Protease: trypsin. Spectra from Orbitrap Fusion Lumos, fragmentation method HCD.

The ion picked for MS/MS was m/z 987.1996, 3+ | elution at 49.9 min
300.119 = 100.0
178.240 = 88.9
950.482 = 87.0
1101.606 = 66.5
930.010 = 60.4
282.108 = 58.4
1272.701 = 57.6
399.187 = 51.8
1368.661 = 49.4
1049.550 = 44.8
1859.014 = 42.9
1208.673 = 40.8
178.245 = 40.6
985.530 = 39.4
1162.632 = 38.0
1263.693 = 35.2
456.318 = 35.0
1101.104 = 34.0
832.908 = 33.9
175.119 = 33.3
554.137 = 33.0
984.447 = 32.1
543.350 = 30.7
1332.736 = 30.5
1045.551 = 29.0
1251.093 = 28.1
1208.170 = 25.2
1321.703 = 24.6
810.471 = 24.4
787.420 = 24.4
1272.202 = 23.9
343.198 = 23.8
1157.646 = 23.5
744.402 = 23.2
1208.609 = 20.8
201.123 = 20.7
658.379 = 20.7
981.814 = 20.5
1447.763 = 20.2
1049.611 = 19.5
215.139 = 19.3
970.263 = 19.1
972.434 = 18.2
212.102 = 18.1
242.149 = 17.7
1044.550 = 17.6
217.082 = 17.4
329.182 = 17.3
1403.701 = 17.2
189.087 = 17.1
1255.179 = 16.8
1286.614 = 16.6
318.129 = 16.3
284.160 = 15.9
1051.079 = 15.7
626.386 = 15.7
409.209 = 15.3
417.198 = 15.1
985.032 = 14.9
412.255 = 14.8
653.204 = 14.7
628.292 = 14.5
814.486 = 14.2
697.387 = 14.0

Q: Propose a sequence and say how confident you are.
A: DTTVQTLTLQPSVKDGLIVYEDSPLVK (confident)

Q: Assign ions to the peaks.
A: y(4) = 456.318, y(5) = 543.350, y(6) = 658.379, y(7) = 787.420, y(8) = 950.482, y(9) = 1049.550, y(10) = 1162.632, y(12) = 1332.736, y(13) = 1447.763, y(17) = 1859.014, y(17)²⁺ = 930.010, y(20)²⁺ = 1101.104, y(21)²⁺ = 1157.646, y(22)²⁺ = 1208.170, y(23)²⁺ = 1272.202, b(2) = 217.082, b(3) = 318.129, b(4) = 417.198, y(18)-H2O²⁺ = 985.032, y(18)-NH3²⁺ = 985.530, y(23)-NH3²⁺ = 1263.693, b(3)-H2O = 300.119, b(4)-H2O = 399.187, b(6)-H2O = 628.292, a(2) = 189.087, int. TV = 201.123, int. TL = 215.139, int. LQ = 242.149, int. PSV = 284.160, int. TVQ = 329.182, int. QTL = 343.198, int. PSVK = 412.255, y(20)²⁺+i = 1101.606, y(22)²⁺+i = 1208.673, y(23)²⁺+i = 1272.701

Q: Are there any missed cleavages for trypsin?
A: 1, C-terminal to K14.

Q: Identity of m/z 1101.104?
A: m/z 1101.104 is due to y(20)²⁺, that is, the last 20 residues (TLQPSVKDGLIVYEDSPLVK), charge 2+.